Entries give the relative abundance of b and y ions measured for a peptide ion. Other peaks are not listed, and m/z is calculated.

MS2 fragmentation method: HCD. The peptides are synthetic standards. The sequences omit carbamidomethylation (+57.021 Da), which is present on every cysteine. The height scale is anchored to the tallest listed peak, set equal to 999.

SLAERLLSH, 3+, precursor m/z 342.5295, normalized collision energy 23
m/z 156.08, intensità 100 "y1"
m/z 201.12, intensità 60 "b2"
m/z 243.11, intensità 30 "y2"
m/z 313.19, intensità 10 "y5²⁺"
m/z 377.71, intensità 40 "y6²⁺"
m/z 413.23, intensità 999 "y7²⁺"
m/z 469.77, intensità 100 "y8²⁺"
m/z 670.39, intensità 80 "b6"

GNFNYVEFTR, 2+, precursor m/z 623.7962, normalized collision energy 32
m/z 172.07, intensità 500 "b2"
m/z 175.12, intensità 150 "y1"
m/z 276.17, intensità 130 "y2"
m/z 319.14, intensità 110 "b3"
m/z 423.24, intensità 360 "y3"
m/z 433.18, intensità 30 "b4"
m/z 552.28, intensità 929 "y4"
m/z 596.25, intensità 60 "b5"
m/z 651.35, intensità 999 "y5"
m/z 814.41, intensità 689 "y6"
m/z 928.45, intensità 579 "y7"
m/z 1075.52, intensità 190 "y8"

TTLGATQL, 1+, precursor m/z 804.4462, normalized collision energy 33
m/z 203.10, intensità 567 "b2"
m/z 260.16, intensità 756 "y2"
m/z 361.21, intensità 999 "y3"
m/z 373.21, intensità 351 "b4"
m/z 444.25, intensità 621 "b5"
m/z 545.29, intensità 540 "b6"

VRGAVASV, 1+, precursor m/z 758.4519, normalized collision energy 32
m/z 205.12, intensità 20 "y2"
m/z 256.18, intensità 160 "b2"
m/z 276.16, intensità 30 "y3"
m/z 313.20, intensità 30 "b3"
m/z 375.22, intensità 20 "y4"
m/z 384.24, intensità 30 "b4"
m/z 483.30, intensità 40 "b5"
m/z 554.34, intensità 50 "b6"
m/z 641.37, intensità 70 "b7"
m/z 659.38, intensità 999 "y7"

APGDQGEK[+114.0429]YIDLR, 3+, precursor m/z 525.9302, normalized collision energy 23
m/z 169.10, intensità 146 "b2"
m/z 175.12, intensità 62 "y1"
m/z 258.66, intensità 21 "y4²⁺"
m/z 288.20, intensità 916 "y2"
m/z 340.19, intensità 83 "y5²⁺"
m/z 341.15, intensità 125 "b4"
m/z 403.23, intensità 583 "y3"
m/z 449.21, intensità 458 "b8²⁺"
m/z 461.26, intensità 312 "y6²⁺"
m/z 469.20, intensità 104 "b5"
m/z 516.31, intensità 895 "y4"
m/z 525.78, intensità 354 "y7²⁺"
m/z 530.74, intensità 354 "b9²⁺"
m/z 554.29, intensità 104 "y8²⁺"
m/z 587.28, intensità 125 "b10²⁺"
m/z 618.32, intensità 104 "y9²⁺"
m/z 644.79, intensità 583 "b11²⁺"
m/z 655.27, intensità 333 "b7"
m/z 675.84, intensità 104 "y10²⁺"
m/z 679.38, intensità 957 "y5"
m/z 701.34, intensità 21 "b12²⁺"
m/z 704.35, intensità 999 "y11²⁺"
m/z 752.87, intensità 541 "y12²⁺"
m/z 897.41, intensità 125 "b8"
m/z 921.52, intensità 62 "y6"
m/z 1060.47, intensità 42 "b9"

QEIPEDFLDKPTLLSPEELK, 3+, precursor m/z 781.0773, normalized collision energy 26
m/z 147.11, intensità 21 "y1"
m/z 258.11, intensità 299 "b2"
m/z 260.20, intensità 62 "y2"
m/z 371.19, intensità 216 "b3"
m/z 389.24, intensità 21 "y3"
m/z 563.82, intensità 82 "y10²⁺"
m/z 615.33, intensità 82 "y5"
m/z 627.87, intensità 62 "y11²⁺"
m/z 685.38, intensità 21 "y12²⁺"
m/z 702.37, intensità 124 "y6"
m/z 741.92, intensità 51 "y13²⁺"
m/z 815.45, intensità 155 "y7"
m/z 872.97, intensità 93 "y15²⁺"
m/z 928.53, intensità 41 "y8"
m/z 937.49, intensità 51 "y16²⁺"
m/z 986.02, intensità 999 "y17²⁺"
m/z 1029.58, intensità 21 "y9"
m/z 1042.56, intensità 175 "y18²⁺"
m/z 1107.08, intensità 21 "y19²⁺"
m/z 1126.64, intensità 185 "y10"
m/z 1254.73, intensità 21 "y11"
m/z 1369.76, intensità 21 "y12"

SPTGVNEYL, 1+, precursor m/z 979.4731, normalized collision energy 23
m/z 185.09, intensità 20 "b2"
m/z 286.14, intensità 20 "b3"
m/z 295.17, intensità 40 "y2"
m/z 343.16, intensità 90 "b4"
m/z 442.23, intensità 529 "b5"
m/z 538.25, intensità 180 "y4"
m/z 556.27, intensità 310 "b6"
m/z 637.32, intensità 30 "y5"
m/z 685.32, intensità 949 "b7"
m/z 694.34, intensità 90 "y6"
m/z 795.39, intensità 150 "y7"
m/z 848.38, intensità 999 "b8"
m/z 892.44, intensità 80 "y8"

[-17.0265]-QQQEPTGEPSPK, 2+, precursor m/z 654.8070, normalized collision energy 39
m/z 147.11, intensità 160 "y1"
m/z 240.10, intensità 999 "b2"
m/z 244.17, intensità 879 "y2"
m/z 331.20, intensità 160 "y3"
m/z 358.18, intensità 10 "y7²⁺"
m/z 368.16, intensità 589 "b3"
m/z 406.71, intensità 60 "y8²⁺"
m/z 428.25, intensità 879 "y4"
m/z 497.20, intensità 90 "b4"
m/z 557.29, intensità 40 "y5"
m/z 614.31, intensità 230 "y6"
m/z 715.36, intensità 170 "y7"
m/z 812.41, intensità 839 "y8"
m/z 941.46, intensità 50 "y9"

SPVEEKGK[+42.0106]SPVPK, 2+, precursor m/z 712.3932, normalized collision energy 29
m/z 147.11, intensità 40 "y1"
m/z 185.09, intensità 100 "b2"
m/z 244.17, intensità 999 "y2"
m/z 284.16, intensità 90 "b3"
m/z 413.20, intensità 140 "b4"
m/z 440.29, intensità 60 "y4"
m/z 492.75, intensità 20 "b9²⁺"
m/z 527.32, intensità 80 "y5"
m/z 541.28, intensità 70 "b10²⁺"
m/z 542.25, intensità 90 "b5"
m/z 570.82, intensità 60 "y10²⁺"
m/z 590.81, intensità 90 "b11²⁺"
m/z 620.35, intensità 110 "y11²⁺"
m/z 668.88, intensità 130 "y12²⁺"
m/z 670.34, intensità 80 "b6"
m/z 727.36, intensità 20 "b7"
m/z 754.45, intensità 260 "y7"
m/z 882.54, intensità 160 "y8"
m/z 897.47, intensità 140 "b8"
m/z 984.50, intensità 110 "b9"
m/z 1011.58, intensità 140 "y9"
m/z 1140.63, intensità 170 "y10"
m/z 1180.62, intensità 549 "b11"
m/z 1239.69, intensità 70 "y11"